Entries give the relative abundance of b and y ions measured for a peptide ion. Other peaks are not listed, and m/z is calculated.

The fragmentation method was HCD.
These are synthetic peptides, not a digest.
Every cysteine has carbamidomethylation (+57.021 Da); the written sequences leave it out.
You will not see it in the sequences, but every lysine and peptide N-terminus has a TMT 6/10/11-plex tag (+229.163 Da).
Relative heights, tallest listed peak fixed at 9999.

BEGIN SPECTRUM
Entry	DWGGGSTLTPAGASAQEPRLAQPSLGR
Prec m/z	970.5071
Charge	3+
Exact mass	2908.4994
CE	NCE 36
ProductMz,int,Ion
175.1190,5000,y1+
232.1404,800,y2+
345.1971,7299,b1+
529.3093,2199,y5+
531.2765,2099,b2+
547.8251,9999,y10++
588.2979,1100,b3+
657.3679,1000,y6+
676.3757,900,y12++
702.3409,1300,b5+
728.4050,1800,y7+
789.3729,2099,b6+
841.4890,1700,y8+
890.4205,4099,b7+
903.4845,5097,y18++
954.0083,1700,y19++
1003.5046,2800,b8+
1061.0742,1700,y21++
1091.5581,1000,b20++
1094.6429,1999,y10+
1104.5522,6098,b9+
1133.1010,900,y23++
1161.6117,1500,y24++
1190.1224,4199,y25++
1191.1060,2700,b22++
1283.1621,7402,y26++
1368.2012,1700,b26++
END SPECTRUM

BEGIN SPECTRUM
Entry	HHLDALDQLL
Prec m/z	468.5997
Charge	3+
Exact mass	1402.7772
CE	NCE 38
ProductMz,int,Ion
132.1019,1999,y1+
245.1860,500,y2+
252.6477,1500,b2++
309.1897,1300,b3++
366.7032,9999,b4++
402.2217,9901,b5++
458.7637,1400,b6++
504.2880,2400,b2+
516.2772,6699,b7++
580.3065,700,b8++
617.3721,900,b3+
732.3990,1000,b4+
803.4362,900,b5+
916.5202,200,b6+
1031.5471,1000,b7+
END SPECTRUM

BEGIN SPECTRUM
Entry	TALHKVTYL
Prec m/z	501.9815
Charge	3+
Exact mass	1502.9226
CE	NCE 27
ProductMz,int,Ion
132.1019,455,y1+
295.1652,4317,y2+
326.7026,4544,b4++
396.2129,1136,y3+
402.2550,909,b2+
495.3027,1591,y6++
505.3316,9999,b5++
515.3391,4092,b3+
554.8658,8412,b6++
605.3896,6137,b7++
652.3979,227,b4+
686.9213,909,b8++
852.5392,1364,y5+
END SPECTRUM

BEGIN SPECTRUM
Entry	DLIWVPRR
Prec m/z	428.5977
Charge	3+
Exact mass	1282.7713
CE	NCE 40
ProductMz,int,Ion
175.1190,7299,y1+
214.6400,1600,y3++
264.1743,400,y4++
331.2201,200,y2+
345.1971,6201,b1+
357.2139,800,y5++
413.7560,500,y6++
428.2728,4499,y3+
458.2812,9999,b2+
470.2980,1400,y7++
527.3412,700,y4+
555.3371,100,b7++
571.3653,7900,b3+
713.4205,900,y5+
757.4446,1300,b4+
826.5046,100,y6+
856.5130,200,b5+
END SPECTRUM

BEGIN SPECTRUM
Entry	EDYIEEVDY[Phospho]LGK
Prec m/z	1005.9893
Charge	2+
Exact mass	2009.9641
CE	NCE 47
ProductMz,int,Ion
359.2128,2099,b1+
376.2757,1200,y1+
433.2972,1500,y2+
474.2397,9999,b2+
546.3813,700,y3+
637.3031,3100,b3+
750.3871,1000,b4+
789.4109,100,y4+
879.4297,1200,b5+
1008.4724,600,b6+
1107.5408,200,b7+
1222.5676,500,b8+
END SPECTRUM